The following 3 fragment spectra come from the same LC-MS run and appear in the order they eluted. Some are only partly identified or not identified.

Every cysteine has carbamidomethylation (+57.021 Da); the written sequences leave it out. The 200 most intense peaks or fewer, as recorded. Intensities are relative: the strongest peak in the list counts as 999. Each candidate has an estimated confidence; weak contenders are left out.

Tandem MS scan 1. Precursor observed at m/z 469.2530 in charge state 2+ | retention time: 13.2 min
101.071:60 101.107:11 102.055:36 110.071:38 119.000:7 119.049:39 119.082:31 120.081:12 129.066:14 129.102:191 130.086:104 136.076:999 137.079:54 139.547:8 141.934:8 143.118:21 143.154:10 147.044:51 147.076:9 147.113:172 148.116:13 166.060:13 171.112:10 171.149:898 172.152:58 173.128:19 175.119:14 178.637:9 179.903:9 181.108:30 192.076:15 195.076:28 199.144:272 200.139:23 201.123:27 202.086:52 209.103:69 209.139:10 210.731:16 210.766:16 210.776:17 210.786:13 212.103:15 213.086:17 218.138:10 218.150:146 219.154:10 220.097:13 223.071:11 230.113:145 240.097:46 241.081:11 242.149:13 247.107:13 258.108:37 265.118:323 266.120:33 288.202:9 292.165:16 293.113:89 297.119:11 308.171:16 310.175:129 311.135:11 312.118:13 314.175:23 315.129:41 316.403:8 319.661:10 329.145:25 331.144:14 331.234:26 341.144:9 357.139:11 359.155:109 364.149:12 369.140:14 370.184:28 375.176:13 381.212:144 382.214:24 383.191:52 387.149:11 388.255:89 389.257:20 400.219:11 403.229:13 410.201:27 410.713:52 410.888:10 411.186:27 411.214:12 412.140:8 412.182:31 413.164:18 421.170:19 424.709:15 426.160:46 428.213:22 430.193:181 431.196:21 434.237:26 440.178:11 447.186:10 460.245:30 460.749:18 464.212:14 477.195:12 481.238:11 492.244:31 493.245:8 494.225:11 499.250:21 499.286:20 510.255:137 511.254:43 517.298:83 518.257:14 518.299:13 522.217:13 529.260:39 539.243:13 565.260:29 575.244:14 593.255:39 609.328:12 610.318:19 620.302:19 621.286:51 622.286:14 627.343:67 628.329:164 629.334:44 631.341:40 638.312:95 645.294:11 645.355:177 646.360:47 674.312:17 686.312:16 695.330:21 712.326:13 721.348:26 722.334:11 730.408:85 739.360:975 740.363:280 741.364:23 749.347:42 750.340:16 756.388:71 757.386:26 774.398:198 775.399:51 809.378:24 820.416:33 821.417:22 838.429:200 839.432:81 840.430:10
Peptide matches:
1. VVTVDYNK (tentative)
2. VVTVDNYK (speculative)
These differ by one swap of neighbours.
What each peak is for the first candidate:
101.107: imm. K
129.102: y1-H2O
130.086: y1-NH3
136.076: imm. Y
137.079: imm. Y isotope
147.113: y1
148.116: y1 isotope
171.149: a2
172.152: a2 isotope
173.128: int(VT-CO)
199.144: b2
201.123: int(VT)
319.661: y5^2+
370.184: y6^2+
410.713: y7-H2O^2+
411.214: y7-H2O^2+ isotope
460.245: p-H2O^2+
460.749: p-H2O^2+ isotope
522.217: y4-NH3
539.243: y4
620.302: y5-H2O
621.286: y5-NH3
622.286: y5-NH3 isotope
638.312: y5
721.348: y6-H2O
722.334: y6-NH3
739.360: y6
740.363: y6 isotope
741.364: y6 2nd isotope
820.416: y7-H2O
821.417: y7-H2O isotope
838.429: y7
839.432: y7 isotope
840.430: y7 2nd isotope

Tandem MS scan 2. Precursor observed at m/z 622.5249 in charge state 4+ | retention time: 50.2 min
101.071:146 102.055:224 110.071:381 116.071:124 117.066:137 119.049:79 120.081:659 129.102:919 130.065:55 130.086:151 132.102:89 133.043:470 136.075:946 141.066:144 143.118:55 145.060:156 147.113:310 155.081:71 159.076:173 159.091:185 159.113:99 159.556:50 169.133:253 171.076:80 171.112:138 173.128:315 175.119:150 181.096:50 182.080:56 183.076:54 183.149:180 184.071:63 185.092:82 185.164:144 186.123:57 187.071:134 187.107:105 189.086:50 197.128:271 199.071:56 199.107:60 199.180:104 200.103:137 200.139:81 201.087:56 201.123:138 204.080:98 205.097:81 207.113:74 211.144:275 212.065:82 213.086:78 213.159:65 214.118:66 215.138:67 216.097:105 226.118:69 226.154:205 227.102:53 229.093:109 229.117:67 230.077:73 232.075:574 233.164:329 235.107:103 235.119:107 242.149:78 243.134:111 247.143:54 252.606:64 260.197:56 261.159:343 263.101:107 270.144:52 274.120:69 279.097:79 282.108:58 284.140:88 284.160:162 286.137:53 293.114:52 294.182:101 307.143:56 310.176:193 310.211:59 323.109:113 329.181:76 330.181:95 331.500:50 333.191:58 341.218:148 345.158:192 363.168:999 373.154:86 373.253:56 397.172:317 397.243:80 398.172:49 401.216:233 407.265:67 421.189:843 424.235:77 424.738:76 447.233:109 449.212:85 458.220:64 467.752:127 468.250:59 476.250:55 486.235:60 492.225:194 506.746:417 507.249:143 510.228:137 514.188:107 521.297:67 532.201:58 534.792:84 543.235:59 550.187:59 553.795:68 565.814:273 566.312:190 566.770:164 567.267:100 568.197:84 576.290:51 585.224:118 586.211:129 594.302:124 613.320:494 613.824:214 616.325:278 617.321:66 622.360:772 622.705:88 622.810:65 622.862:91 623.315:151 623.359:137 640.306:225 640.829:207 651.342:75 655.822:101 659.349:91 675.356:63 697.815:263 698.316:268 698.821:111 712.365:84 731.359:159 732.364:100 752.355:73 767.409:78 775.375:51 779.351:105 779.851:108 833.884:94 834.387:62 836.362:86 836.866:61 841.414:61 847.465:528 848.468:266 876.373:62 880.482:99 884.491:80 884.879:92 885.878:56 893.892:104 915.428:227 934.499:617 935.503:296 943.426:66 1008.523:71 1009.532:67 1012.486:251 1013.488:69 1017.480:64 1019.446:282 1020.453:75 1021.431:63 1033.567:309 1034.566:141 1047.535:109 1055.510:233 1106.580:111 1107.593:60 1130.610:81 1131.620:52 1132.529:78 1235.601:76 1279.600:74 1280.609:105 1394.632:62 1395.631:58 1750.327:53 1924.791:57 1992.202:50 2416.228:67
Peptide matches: unidentified

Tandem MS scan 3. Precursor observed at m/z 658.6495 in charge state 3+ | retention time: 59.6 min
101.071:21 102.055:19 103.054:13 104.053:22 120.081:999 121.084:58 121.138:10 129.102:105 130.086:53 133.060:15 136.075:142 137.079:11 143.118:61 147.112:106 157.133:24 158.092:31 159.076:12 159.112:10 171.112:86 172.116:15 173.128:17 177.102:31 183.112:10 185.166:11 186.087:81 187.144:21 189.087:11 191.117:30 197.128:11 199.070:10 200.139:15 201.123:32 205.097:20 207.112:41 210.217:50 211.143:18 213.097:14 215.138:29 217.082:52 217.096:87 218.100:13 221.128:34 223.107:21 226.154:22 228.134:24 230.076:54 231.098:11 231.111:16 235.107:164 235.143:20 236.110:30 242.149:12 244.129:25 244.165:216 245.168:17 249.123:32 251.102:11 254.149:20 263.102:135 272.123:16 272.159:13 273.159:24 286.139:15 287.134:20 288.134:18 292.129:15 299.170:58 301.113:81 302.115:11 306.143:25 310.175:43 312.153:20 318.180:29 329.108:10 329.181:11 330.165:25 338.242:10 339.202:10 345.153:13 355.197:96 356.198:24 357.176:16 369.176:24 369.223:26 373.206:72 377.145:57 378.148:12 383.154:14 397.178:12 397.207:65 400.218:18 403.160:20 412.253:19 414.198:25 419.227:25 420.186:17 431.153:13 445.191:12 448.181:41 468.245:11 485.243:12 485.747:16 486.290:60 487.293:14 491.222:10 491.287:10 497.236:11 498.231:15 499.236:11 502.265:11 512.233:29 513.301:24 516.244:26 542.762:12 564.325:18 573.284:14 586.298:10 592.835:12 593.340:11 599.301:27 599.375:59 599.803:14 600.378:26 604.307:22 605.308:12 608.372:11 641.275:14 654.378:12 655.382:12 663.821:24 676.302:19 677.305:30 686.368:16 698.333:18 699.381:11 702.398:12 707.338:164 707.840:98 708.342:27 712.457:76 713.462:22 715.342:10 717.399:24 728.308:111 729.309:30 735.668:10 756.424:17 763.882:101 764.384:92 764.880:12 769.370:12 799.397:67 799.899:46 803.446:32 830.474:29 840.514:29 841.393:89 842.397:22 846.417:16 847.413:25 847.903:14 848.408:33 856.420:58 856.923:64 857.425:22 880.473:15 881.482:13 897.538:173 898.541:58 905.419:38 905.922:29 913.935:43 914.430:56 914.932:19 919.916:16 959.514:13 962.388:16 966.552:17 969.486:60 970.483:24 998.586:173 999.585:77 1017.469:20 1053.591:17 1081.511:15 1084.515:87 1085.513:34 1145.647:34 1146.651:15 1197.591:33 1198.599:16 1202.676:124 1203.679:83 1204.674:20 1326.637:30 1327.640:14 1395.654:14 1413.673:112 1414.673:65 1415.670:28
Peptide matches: no confident match

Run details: The sample is from Actinia fragacea. Sample conditions: extract: SDT buffer protein extract, trypsin digest. The protease used was trypsin. Source instrument: Q Exactive HF.